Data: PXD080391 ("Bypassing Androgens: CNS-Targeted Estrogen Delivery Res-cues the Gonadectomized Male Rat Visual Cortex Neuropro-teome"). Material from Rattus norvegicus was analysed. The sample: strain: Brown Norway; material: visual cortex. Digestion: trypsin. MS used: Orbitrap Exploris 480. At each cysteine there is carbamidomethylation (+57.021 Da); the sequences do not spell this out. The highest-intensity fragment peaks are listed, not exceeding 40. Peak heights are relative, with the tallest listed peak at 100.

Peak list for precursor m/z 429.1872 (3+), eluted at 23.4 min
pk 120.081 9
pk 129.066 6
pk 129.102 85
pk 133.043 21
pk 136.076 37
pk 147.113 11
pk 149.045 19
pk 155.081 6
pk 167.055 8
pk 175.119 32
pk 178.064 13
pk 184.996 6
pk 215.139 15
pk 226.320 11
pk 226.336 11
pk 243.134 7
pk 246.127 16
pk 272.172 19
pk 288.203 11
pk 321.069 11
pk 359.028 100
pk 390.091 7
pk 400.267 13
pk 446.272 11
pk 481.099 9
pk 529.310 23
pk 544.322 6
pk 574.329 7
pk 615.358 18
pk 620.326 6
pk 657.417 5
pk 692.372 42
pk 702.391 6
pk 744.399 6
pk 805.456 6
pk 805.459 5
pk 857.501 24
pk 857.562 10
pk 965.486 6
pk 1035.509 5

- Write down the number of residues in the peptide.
  The peptide has 9 residues.

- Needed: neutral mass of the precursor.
  From (m/z − 1.00728) × 3 we get 1284.540 Da.

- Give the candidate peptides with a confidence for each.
  CCCIYEKPR [almost certain]

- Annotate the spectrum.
  133.04 [a1]; 136.08 [imm. Y]; 175.12 [y1]; 272.17 [y2]; 321.07 [b2]; 400.27 [y3]; 481.10 [b3]; 529.31 [y4]; 692.37 [y5]; 805.46 [y6]; 965.49 [y7]

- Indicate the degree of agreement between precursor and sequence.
  The computed m/z is 429.1877; the error is therefore -1.2 ppm.

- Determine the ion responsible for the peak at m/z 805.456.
  The ion y6 accounts for m/z 805.456: the last 6 residues (IYEKPR), charge 1+.

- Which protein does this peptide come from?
  E3 ubiquitin-protein ligase PPP1R11 (Ppp1r11, Q6MFY6), residues 61 to 69.